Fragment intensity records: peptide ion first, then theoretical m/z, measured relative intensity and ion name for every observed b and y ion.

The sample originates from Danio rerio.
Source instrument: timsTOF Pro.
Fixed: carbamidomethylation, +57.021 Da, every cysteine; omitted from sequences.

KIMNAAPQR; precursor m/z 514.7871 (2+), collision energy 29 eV
242.186 88 b2
373.227 102 b3
400.230 117 y3
471.267 198 y4
487.270 16 b4
542.305 256 y5
558.307 94 b5
629.344 127 b6
656.347 282 y6
726.397 131 b7
787.388 999 y7
854.455 41 b8
900.472 230 y8

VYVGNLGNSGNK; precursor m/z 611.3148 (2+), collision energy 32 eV
263.139 760 b2
318.177 716 y3
362.207 507 b3
405.209 373 y4
419.229 492 b4
519.252 745 y5
576.274 999 y6
646.356 283 b6
689.358 850 y7
803.401 328 y8
860.422 790 y9
959.490 775 y10
961.474 745 b10
1122.554 134 y11

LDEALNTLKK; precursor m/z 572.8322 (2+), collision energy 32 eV
229.118 436 b2
275.208 349 y2
358.161 516 b3
388.292 315 y3
429.198 691 b4
489.340 449 y4
542.282 141 b5
603.382 838 y5
656.325 248 b6
716.466 999 y6
757.373 174 b7
787.504 711 y7
916.546 221 y8
1031.573 329 y9

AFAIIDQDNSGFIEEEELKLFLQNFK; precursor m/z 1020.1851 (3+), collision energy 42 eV
219.113 443 b2
290.150 999 b3
403.234 224 b4
516.318 240 b5
519.311 102 y8²⁺
536.283 187 y4
631.345 278 b6
649.367 214 y5
796.435 107 y6
874.430 53 b8
909.519 219 y7
964.014 289 y15²⁺
988.473 139 b9
992.525 123 y16²⁺
1036.041 267 y17²⁺
1037.614 48 y8
1093.062 224 y18²⁺
1150.576 224 y19²⁺
1214.605 230 y20²⁺
1272.119 219 y21²⁺
1279.595 123 b12
1328.661 230 y22²⁺
1408.783 53 y11
1420.721 278 y24²⁺

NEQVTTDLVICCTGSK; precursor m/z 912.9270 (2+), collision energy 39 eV
244.093 565 b2
291.166 172 y3
372.151 999 b3
392.214 819 y4
471.220 770 b4
552.245 385 y5
572.267 401 b5
673.315 98 b6
712.275 565 y6
788.342 385 b7
825.359 410 y7
901.426 147 b8
924.428 164 y8
1000.495 82 b9
1037.512 188 y9
1113.579 180 b10
1152.539 74 y10
1253.586 82 y11
1354.634 287 y12
1453.703 82 y13

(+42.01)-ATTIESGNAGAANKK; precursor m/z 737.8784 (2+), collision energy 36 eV
215.103 115 b2
275.208 210 y2
316.150 655 b3
389.251 354 y3
429.234 755 b4
460.288 564 y4
531.325 258 y5
558.277 330 b5
588.346 483 y6
645.309 277 b6
659.383 507 y7
702.330 191 b7
773.426 158 y8
816.373 48 b8
830.448 956 y9
887.411 57 b9
917.480 999 y10
1046.522 244 y11
1159.607 105 y12
1260.654 91 y13
1361.702 167 y14

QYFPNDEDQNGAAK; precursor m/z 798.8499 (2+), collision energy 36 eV
292.129 728 b2
439.198 999 b3
536.250 847 b4
588.310 593 y6
703.337 796 y7
947.406 186 y9
1158.502 728 y11

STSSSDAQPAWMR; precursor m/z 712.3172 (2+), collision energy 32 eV
306.159 128 y2
363.151 119 b4
450.183 42 b5
492.239 60 y3
563.276 75 y4
565.210 158 b6
636.247 128 b7
660.329 999 y5
764.306 128 b8
788.387 89 y6
859.424 66 y7
932.396 69 b10
974.451 101 y8
1061.483 54 y9
1118.475 101 b11
1148.515 107 y10
1235.547 30 y11
1336.595 27 y12

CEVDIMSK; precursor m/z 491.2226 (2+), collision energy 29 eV
234.145 92 y2
290.081 355 b2
365.185 440 y3
389.149 427 b3
478.269 480 y4
504.176 348 b4
593.296 999 y5
617.260 250 b5
692.365 651 y6
821.407 237 y7
835.332 125 b7

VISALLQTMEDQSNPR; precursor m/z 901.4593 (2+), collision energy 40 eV
213.160 185 b2
272.172 46 y2
300.192 227 b3
371.229 269 b4
386.215 327 y3
473.247 248 y4
484.313 999 b5
597.397 609 b6
601.305 172 y5
716.332 512 y6
725.456 176 b7
826.503 227 b8
845.375 558 y7
957.544 38 b9
976.415 277 y8
1077.463 374 y9
1205.521 348 y10
1318.606 290 y11
1329.672 88 b12
1502.727 92 y13
1530.747 76 b14
1589.759 122 y14

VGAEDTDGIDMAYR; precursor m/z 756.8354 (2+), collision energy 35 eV
228.134 449 b3
338.182 372 y2
357.177 457 b4
409.219 999 y3
472.204 491 b5
540.260 398 y4
573.251 525 b6
655.287 169 y5
688.278 178 b7
745.300 288 b8
768.371 195 y6
825.392 406 y7
858.384 432 b9
940.419 415 y8
973.411 517 b10
1041.467 618 y9
1104.451 195 b11
1156.494 584 y10
1175.489 85 b12
1285.536 186 y11
1413.595 339 y13

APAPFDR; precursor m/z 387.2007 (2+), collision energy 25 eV
240.134 14 b3
290.146 94 y2
437.214 224 y3
484.255 6 b5
534.267 999 y4
605.304 659 y5
702.357 65 y6